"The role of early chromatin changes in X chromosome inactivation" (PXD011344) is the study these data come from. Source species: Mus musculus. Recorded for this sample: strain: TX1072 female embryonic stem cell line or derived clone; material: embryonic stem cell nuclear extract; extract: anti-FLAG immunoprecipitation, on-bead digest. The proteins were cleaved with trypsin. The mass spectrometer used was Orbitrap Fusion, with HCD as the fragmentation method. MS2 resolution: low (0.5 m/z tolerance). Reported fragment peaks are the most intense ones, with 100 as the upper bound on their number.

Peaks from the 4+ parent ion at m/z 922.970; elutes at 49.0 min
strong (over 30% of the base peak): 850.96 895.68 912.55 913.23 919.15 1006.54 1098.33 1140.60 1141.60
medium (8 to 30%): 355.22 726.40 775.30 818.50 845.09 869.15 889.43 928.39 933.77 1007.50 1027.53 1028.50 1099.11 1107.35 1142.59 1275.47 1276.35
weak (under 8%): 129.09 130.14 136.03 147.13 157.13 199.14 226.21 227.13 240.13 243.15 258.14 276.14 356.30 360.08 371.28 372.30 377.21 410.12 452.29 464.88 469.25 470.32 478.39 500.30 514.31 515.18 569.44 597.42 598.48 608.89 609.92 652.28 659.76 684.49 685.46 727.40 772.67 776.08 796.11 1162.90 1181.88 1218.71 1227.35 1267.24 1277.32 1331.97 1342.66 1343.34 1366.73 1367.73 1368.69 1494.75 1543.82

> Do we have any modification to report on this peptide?
None to report.

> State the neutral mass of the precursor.
3687.851 Da; that is (m/z − 1.00728) times 4.

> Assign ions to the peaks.
* 1140.60 = b10
* 1006.54 = y10
* 912.55 = y18²⁺
* 1098.33 = y21²⁺
* 1141.60 = b10+i
* 1275.47 = y24²⁺
* 928.39 = b8
* 1007.50 = y10+i
* 933.77 = b16²⁺
* 1027.53 = b9
* 1028.50 = b9+i
* 1107.35 = y31³⁺
* 726.40 = y21-H2O³⁺
* 775.30 = y22³⁺
* 818.50 = y23³⁺ or b22-H2O³⁺
* 869.15 = b15²⁺
* 684.49 = b6
* 371.28 = b3
* 1366.73 = b12
* 569.44 = b5
* 608.89 = y18³⁺
* 147.13 = y1
* 1367.73 = b12+i
* 464.88 = b8²⁺
* 1218.71 = y12
* 276.14 = y2
* 514.31 = b9²⁺
* 258.14 = y2-H2O
* 470.32 = b4
* 685.46 = b6+i
* 1331.97 = y25²⁺
* 377.21 = y3
* 1494.75 = b13

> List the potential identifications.
RVDVVDEDVLPEKNQEPPALARPDPGLSSSTTEK
How sure: 0.99

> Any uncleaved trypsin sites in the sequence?
2, after R1 and K13.

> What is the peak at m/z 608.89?
The peak at m/z 608.89 is the ion y18³⁺, which here means the last 18 residues (PPALARPDPGLSSSTTEK), charge 3+.